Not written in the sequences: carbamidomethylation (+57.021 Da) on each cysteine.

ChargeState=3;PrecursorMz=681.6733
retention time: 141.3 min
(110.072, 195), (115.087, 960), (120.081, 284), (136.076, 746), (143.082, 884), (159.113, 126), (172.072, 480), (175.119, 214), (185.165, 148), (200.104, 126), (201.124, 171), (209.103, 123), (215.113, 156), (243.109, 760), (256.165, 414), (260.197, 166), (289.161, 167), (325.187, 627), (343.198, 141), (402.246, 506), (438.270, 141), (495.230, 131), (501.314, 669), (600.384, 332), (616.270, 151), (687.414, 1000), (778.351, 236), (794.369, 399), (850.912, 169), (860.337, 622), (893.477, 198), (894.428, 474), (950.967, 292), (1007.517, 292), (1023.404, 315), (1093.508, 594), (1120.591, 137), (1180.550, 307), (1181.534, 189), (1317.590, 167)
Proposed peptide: (+43.01)-VLSIAQAHSPAFSCEQVR
Confidence in the match: good, 85%
Not ruled out: nothing close
Chemical formula: C87H139N27O28S; Theoretical neutral mass: 2042.0004 Da; Error: -1.1 ppm; Cleavages seen: 10 of 17; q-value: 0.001; Neutral mass: 2041.998 Da
Marked peaks:
(110.072, 195) = H immonium, (115.087, 960) = a1, (120.081, 284) = F immonium, (136.076, 746) = ?, (143.082, 884) = b1, (159.113, 126) = ?, (172.072, 480) = ?, (175.119, 214) = y1, (185.165, 148) = ?, (200.104, 126) = internal-AQ, (201.124, 171) = internal-LS, (209.103, 123) = internal-AH, (215.113, 156) = ?, (243.109, 760) = ?, (256.165, 414) = b2, (260.197, 166) = ?, (289.161, 167) = ?, (325.187, 627) = b3-H2O, (343.198, 141) = b3, (402.246, 506) = y3, (438.270, 141) = b4-H2O, (495.230, 131) = ?, (501.314, 669) = ?, (600.384, 332) = ?, (616.270, 151) = ?, (687.414, 1000) = ?, (778.351, 236) = y6, (794.369, 399) = y14^2+, (850.912, 169) = y15^2+, (860.337, 622) = ?, (893.477, 198) = ?, (894.428, 474) = y16^2+, (950.967, 292) = y17^2+, (1007.517, 292) = ?, (1023.404, 315) = ?, (1093.508, 594) = y9, (1120.591, 137) = ?, (1180.550, 307) = y10, (1181.534, 189) = ?, (1317.590, 167) = y11

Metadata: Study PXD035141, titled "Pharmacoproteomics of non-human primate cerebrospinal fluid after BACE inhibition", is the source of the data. Species of origin: Macaca mulatta. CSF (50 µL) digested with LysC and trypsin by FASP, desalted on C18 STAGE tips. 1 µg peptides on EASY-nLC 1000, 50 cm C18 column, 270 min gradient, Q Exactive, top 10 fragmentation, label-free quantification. Recorded for this sample: material: cerebrospinal fluid. Digested with trypsin. Fragment spectra were generated by HCD and measured on Q Exactive.